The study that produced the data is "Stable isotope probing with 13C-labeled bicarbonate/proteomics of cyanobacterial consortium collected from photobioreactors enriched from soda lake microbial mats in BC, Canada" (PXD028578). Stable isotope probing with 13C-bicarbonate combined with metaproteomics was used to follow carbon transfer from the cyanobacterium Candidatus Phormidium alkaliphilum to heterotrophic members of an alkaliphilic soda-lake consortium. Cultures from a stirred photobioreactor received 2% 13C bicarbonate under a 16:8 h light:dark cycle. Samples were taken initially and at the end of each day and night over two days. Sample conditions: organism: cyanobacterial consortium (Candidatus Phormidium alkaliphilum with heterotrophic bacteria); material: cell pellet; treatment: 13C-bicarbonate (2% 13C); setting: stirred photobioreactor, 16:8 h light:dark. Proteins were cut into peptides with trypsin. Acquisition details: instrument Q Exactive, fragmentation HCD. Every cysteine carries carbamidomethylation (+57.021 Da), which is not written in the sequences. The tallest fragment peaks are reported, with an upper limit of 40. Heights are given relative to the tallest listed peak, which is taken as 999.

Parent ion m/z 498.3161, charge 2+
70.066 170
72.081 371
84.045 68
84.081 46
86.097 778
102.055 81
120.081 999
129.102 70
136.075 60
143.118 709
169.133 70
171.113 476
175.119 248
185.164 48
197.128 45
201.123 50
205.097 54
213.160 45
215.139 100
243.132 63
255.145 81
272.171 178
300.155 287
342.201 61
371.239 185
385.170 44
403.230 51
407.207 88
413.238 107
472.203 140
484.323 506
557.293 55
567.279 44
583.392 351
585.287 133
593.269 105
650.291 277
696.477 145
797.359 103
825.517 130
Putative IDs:
* AVELVIVPR (confidence 99%)
Modified residues: none
Formula: C46H82N12O12
Calculated mass: 994.6175 Da
Precursor mass error: +0.1 ppm
Share of listed intensity explained: 70%
Backbone bonds with an ion: 7 of 8
Neutral mass: 994.618 Da
Annotated peaks:
175.119 → y1 +R
272.171 → y2 +P
371.239 → y3 +V
484.323 → y4 +I
583.392 → y5 +V
696.477 → y6 +L
825.517 → y7 +E
171.113 → b2 +AV
300.155 → b3 +E
413.238 → b4 +L
255.145 → y2-NH3
143.118 → a2
169.133 → internal VP-CO
185.164 → internal LV-CO
197.128 → internal VP
213.160 → internal LV
215.139 → internal EL-CO
243.132 → internal EL
342.201 → internal VEL
70.066 → immonium P
72.081 → immonium V
84.045 → immonium E-H2O
86.097 → immonium L/I
102.055 → immonium E
Likely co-fragmented peptide: SPTGEIIFGGETMR (3+, m/z 498.91): y3 407.207, b5 472.203, b6 585.287, y5 593.269, y6 650.291, y7 797.359